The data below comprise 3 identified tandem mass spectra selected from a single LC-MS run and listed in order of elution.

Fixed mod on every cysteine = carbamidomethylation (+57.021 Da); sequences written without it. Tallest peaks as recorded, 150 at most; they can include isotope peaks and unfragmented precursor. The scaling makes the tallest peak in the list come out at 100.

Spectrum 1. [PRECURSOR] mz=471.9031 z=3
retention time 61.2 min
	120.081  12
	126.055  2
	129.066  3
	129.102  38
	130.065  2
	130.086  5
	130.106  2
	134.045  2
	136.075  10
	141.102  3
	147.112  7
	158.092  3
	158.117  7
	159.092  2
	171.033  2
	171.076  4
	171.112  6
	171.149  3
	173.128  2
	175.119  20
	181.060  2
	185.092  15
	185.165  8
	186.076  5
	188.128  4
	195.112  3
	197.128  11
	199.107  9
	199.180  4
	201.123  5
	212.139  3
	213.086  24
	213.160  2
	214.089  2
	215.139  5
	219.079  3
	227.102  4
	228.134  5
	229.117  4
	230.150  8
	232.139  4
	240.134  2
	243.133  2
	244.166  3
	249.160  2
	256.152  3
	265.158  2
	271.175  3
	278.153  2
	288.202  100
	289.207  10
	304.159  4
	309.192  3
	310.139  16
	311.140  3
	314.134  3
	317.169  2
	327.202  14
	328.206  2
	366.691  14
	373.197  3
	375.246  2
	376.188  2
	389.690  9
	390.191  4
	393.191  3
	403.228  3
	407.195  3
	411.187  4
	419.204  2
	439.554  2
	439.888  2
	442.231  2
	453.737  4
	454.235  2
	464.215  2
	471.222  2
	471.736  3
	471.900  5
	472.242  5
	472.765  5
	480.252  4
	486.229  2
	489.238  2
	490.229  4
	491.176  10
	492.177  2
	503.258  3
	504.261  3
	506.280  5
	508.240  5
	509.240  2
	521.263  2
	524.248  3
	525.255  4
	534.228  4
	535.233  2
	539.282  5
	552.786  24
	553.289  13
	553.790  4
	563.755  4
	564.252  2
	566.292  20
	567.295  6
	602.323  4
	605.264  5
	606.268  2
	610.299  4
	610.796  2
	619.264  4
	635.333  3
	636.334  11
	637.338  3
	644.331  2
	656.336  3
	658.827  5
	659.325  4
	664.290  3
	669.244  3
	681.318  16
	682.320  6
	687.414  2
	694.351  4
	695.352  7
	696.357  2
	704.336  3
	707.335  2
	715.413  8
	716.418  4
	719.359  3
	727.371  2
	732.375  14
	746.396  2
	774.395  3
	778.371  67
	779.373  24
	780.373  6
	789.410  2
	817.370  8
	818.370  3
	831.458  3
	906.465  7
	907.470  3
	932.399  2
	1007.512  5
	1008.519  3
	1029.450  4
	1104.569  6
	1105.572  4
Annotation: 136.075 = Y immonium | 158.092 = y1-17 | 171.112 = PT-28 internal | 175.119 = y1 | 185.092 = PD-28 internal | 195.112 = b2 | 199.107 = PT internal | 201.123 = DI-28 internal | 212.139 = TK-18 internal | 213.086 = PD internal | 214.089 = PD internal 13C | 229.117 = DI internal | 230.150 = TK internal | 271.175 = y2-17 | 288.202 = y2 | 289.207 = y2 13C | 309.192 = PTK-18 internal | 310.139 = b3 | 311.140 = b3 13C | 314.134 = DPT internal | 327.202 = PTK internal | 328.206 = PTK internal 13C | 389.690 = y6^2+ | 390.191 = y6^2+ 13C | 403.228 = y3 | 407.195 = b4 | 411.187 = PDPT internal | 439.554 = y11^3+ | 439.888 = y11^3+ 13C | 442.231 = DPTK internal | 453.737 = y7^2+ | 454.235 = y7^2+ 13C | 490.229 = b5-18 | 491.176 = PDYD internal | 492.177 = PDYD internal 13C | 508.240 = b5 | 509.240 = b5 13C | 539.282 = PDPTK internal | 552.786 = y9^2+ | 553.289 = y9^2+ 13C | 553.790 = y9^2+ 13C2 | 563.755 = b10^2+ | 564.252 = b10^2+ 13C | 566.292 = y4 | 567.295 = y4 13C | 610.299 = y10^2+ | 610.796 = y10^2+ 13C | 636.334 = b6 | 637.338 = b6 13C | 658.827 = y11^2+ | 659.325 = y11^2+ 13C | 664.290 = y5-17 | 681.318 = y5 | 682.320 = y5 13C | 778.371 = y6 | 779.373 = y6 13C | 780.373 = y6 13C2 | 906.465 = y7 | 907.470 = y7 13C | 1007.512 = y8 | 1008.519 = y8 13C | 1104.569 = y9 | 1105.572 = y9 13C
Candidate: PPDPTKPDYDIR
Chance of being right: 99%
Modified residues: none; Molecular formula: C63H96N16O21; Precursor mass error: -4.3 ppm; Intensity explained: 62%; Bonds covered: 11 of 11; Precursor neutral mass: 1412.687 Da

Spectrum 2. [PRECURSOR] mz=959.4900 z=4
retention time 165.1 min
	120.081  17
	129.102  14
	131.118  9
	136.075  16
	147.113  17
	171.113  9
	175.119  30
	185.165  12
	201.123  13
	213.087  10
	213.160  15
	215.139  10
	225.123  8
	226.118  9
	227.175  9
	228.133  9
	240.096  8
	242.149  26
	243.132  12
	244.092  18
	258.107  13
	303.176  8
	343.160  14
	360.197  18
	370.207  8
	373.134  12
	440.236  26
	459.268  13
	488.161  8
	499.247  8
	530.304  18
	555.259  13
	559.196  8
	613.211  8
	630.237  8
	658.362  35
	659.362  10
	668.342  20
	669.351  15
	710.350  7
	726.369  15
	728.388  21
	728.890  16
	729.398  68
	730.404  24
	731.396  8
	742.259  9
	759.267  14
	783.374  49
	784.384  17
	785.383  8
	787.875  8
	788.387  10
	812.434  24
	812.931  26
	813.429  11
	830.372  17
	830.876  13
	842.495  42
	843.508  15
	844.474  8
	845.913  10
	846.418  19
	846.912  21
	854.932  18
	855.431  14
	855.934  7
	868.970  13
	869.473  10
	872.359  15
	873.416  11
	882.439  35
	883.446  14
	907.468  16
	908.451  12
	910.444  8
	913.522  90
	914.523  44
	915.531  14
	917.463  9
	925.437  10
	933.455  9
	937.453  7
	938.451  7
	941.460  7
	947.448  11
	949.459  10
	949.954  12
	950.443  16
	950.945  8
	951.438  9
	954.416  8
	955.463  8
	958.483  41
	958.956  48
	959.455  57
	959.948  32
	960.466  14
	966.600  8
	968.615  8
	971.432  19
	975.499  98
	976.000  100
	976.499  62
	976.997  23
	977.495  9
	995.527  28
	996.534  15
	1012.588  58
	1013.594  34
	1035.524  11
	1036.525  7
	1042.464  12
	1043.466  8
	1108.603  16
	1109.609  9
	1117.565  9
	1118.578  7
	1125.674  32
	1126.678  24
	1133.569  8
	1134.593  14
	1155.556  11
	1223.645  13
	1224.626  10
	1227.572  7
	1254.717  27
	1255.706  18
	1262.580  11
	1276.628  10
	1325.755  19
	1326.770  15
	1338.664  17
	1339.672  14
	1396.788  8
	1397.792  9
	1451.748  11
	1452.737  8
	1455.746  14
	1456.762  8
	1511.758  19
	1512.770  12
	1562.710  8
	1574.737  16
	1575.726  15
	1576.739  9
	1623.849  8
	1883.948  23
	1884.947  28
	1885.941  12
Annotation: 120.081 = F immonium | 175.119 = y1 | 258.107 = DAA internal | 360.197 = y3 | 370.207 = AQAV internal | 373.134 = NEE internal | 459.268 = y4 | 488.161 = NEED internal | 530.304 = y5 | 658.362 = y6 | 659.362 = y6 13C | 729.398 = y7 | 730.404 = y7 13C | 913.522 = y9 | 914.523 = y9 13C | 915.531 = y9 13C2 | 1012.588 = y10 | 1013.594 = y10 13C | 1125.674 = y11 | 1126.678 = y11 13C | 1254.717 = y12 | 1325.755 = y13 | 1396.788 = y14 | 1397.792 = y14 13C | 1883.948 = y18 | 1884.947 = y18 13C | 1885.941 = y18 13C2
Candidate: [+42.0106]-ALHQFCAQHGRPPRPRNEEDAAELVALAQAVNAR
Chance of being right: 90%
Modified residues: acetylation on the N-terminus; Molecular formula: C163H260N56O50S; Precursor mass error: +1.7 ppm; Intensity explained: 26%; Bonds covered: 13 of 33; Precursor neutral mass: 3833.931 Da

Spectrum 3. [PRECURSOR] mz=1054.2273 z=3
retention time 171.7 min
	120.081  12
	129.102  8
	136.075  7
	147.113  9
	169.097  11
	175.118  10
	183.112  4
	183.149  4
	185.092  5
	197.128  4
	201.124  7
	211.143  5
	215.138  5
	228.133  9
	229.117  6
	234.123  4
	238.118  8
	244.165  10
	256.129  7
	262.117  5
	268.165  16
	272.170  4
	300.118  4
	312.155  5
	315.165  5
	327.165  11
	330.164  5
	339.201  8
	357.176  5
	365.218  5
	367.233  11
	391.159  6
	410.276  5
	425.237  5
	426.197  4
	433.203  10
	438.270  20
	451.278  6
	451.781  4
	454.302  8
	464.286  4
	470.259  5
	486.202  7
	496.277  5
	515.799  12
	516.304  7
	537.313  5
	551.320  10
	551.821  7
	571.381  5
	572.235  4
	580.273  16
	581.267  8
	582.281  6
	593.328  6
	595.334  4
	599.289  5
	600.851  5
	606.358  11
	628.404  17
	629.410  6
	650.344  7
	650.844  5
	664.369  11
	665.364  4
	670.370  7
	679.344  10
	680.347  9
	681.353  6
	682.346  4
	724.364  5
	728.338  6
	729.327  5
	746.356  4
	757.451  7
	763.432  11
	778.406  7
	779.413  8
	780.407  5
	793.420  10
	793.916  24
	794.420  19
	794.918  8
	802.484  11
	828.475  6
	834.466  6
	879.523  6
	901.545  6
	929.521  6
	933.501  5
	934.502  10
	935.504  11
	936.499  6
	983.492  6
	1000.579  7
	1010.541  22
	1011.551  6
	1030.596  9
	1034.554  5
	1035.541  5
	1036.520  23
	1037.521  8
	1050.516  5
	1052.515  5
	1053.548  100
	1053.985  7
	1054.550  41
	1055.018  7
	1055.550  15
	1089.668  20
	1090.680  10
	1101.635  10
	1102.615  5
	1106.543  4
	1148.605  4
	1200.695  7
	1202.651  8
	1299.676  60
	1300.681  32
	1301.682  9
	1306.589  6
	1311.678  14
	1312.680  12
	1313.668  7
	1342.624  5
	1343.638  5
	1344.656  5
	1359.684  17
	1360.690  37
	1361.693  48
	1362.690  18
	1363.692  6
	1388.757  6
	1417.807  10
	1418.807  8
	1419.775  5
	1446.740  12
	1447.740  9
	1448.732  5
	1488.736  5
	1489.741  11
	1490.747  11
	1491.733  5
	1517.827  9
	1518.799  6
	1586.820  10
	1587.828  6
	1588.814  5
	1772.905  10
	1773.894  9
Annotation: 120.081 = F immonium | 169.097 = b2 | 215.138 = y2-18 | 268.165 = b3 | 367.233 = b4 | 410.276 = a5 | 438.270 = b5 | 606.358 = b7 | 802.484 = b9 | 901.545 = b10 | 983.492 = y10-17 | 1030.596 = b11 | 1101.635 = b12 | 1200.695 = b13 | 1388.757 = b15
Candidate: PAVVAPAPVVEAVSTPSAAFPSDATAEQGPILT
Chance of being right: 90%
Modified residues: none; Molecular formula: C142H226N34O47; Precursor mass error: +8.3 ppm; Intensity explained: 10%; Bonds covered: 11 of 32; Precursor neutral mass: 3159.660 Da

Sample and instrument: Organism(s): Homo sapiens. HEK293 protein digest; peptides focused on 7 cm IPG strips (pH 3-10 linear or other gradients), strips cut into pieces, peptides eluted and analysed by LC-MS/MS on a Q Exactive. Sample conditions: run type: fraction series; strain: HEK293; material: cells; dose: 250 µg peptide; fraction: 02. Precursor fragmentation: HCD.